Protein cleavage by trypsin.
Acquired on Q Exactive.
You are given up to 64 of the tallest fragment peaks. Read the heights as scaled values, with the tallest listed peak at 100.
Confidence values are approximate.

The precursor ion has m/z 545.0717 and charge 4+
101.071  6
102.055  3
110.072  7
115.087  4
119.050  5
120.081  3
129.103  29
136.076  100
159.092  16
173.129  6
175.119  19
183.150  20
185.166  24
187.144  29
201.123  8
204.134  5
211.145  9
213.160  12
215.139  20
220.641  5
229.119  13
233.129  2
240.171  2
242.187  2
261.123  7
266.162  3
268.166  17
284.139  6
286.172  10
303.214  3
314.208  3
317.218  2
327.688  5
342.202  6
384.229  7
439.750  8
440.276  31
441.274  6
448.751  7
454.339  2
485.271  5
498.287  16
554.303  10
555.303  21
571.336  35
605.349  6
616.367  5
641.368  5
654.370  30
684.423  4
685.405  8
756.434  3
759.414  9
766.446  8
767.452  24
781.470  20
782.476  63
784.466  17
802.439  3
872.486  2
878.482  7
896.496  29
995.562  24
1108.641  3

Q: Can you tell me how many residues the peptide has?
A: 20 residues in total.

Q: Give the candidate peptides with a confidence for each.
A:
1) VLKLEGGSLATIVEIVDHKR (99%)

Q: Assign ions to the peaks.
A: 440.28 (y3+), 654.37 (y5+), 896.50 (y7+), 767.45 (y6+), 185.17 (a2+), 995.56 (y8+), 555.30 (y4+), 175.12 (y1+), 784.47 (b8+), 498.29 (y8++), 213.16 (b2+), 766.45 (b8-H2O+), 439.75 (y7-H2O++), 110.07 (imm H), 878.48 (y7-H2O+), 384.23 (y6++), 448.75 (y7++), 342.20 (int IVE), 605.35 (y10++), 441.27 (int VEIV), 327.69 (y5++), 220.64 (y3++), 102.06 (imm E), 1108.64 (y9+), 303.21 (y2+), 314.21 (int TIV), 454.34 (b4+)

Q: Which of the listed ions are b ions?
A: b2, b4 and b8.